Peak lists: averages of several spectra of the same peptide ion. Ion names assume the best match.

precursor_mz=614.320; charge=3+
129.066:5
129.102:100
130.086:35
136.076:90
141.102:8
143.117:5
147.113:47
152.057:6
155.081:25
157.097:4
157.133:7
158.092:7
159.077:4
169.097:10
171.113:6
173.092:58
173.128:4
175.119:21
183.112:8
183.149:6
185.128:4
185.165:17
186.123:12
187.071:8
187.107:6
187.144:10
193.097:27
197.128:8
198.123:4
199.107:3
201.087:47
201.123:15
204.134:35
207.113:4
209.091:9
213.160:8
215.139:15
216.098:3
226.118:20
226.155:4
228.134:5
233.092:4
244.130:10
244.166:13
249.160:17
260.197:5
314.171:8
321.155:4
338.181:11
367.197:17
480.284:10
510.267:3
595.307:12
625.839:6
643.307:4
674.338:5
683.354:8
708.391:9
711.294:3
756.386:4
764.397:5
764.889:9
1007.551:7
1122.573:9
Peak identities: 147.113 y1 +K | 204.134 y2 +G | 367.197 y3 +Y | 480.284 y4 +L | 595.307 y5 +D | 708.391 y6 +L | 1007.551 y9 +GNK | 1122.573 y10 +D | 625.839 y11^2+ +K | 764.397 y13^2+ +YN | 201.087 b2 +AE | 314.171 b3 +I | 129.102 y1-18 | 130.086 y1-17 | 186.123 y2-18 | 187.107 y2-17 | 173.092 a2 | 244.130 KD internal | 136.076 Imm-Y | 764.889 y13^2+ M+1
Potential peptides: {"AEIYNKDGNKLDLYGK": "high"}
PTMs: none | Elemental formula: C82H129N21O27 | Matched intensity: 59% | Backbone bonds with an ion: 11 of 15

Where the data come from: Organism of origin: Escherichia coli. Dissociation method: HCD.